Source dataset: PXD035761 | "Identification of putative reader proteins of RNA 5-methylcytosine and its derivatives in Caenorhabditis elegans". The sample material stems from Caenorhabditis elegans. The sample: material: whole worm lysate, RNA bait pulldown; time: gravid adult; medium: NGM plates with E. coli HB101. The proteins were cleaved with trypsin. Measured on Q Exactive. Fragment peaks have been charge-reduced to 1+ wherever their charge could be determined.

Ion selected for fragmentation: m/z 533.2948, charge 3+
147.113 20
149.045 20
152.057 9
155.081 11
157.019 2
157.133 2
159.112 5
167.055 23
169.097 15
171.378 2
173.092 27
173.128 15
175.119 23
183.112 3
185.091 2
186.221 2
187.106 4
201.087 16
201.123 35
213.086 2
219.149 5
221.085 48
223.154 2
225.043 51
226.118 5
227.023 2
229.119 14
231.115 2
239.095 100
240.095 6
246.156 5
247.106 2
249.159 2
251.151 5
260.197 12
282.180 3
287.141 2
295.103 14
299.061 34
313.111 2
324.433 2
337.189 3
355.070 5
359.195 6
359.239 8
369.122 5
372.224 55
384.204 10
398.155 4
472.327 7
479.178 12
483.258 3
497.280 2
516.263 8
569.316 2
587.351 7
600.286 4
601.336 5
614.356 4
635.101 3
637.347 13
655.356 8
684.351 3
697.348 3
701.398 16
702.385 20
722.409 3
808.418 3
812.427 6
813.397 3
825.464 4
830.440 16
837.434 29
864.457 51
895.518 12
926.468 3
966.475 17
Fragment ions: 147.11 (y(1)), 219.15 (a(2)), 372.22 (y(3)), 384.20 (b(3)), 483.26 (y(4)-NH3), 497.28 (b(4)), 601.34 (y(5)), 637.35 (b(6)-H2O), 655.36 (b(6)), 702.39 (y(6)), 812.43 (y(8)-H2O), 813.40 (y(8)-NH3), 825.46 (b(8)), 830.44 (y(8))
Candidates, best first:
1. FVHLSALGATTQPQK (prob. 99%)
Formula: C72H116N20O21
Calculated mass: 1596.8624 Da
Explained intensity: 19%
Bond coverage: 9 of 14